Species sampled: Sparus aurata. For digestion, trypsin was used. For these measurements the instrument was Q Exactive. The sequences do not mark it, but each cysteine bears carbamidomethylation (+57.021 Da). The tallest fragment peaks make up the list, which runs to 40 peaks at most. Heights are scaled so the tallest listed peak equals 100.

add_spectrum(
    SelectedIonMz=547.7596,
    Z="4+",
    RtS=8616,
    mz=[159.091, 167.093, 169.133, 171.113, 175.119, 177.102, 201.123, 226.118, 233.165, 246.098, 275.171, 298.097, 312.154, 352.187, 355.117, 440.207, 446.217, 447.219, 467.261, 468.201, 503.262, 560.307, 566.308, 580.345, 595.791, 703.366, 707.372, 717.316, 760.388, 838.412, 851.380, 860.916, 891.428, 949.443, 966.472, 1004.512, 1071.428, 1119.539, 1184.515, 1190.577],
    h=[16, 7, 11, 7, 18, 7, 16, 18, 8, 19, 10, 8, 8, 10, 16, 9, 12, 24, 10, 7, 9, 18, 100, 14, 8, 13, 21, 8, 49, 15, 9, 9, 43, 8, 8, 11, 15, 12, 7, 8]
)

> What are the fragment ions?
  566.308 y4
  760.388 y6
  891.428 y7
  226.118 internal-PQ
  175.119 y1
  355.117 internal-GCH
  703.366 y5
  1119.539 y9
  446.217 y7²⁺
  1004.512 y8
  352.187 y5²⁺
  440.207 a4
  851.380 b8
  860.916 y15²⁺
  298.097 internal-CH
  1190.577 y10
  595.791 y10²⁺
  468.201 b4
  171.113 b2
  1184.515 b11

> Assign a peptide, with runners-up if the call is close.
* LGCHPQTGFADIMGHPFFR - 99%

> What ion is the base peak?
m/z 566.308 is y4: the last 4 residues (PFFR), charge 1+.

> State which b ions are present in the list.
b2, b4, b8 and b11.

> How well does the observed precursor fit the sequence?
The m/z should be 547.7608 in theory, so the error is -2.3 ppm.

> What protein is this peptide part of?
Protein kinase C iota type (PRKCI, A0A671Z1P6), residues 924 to 942.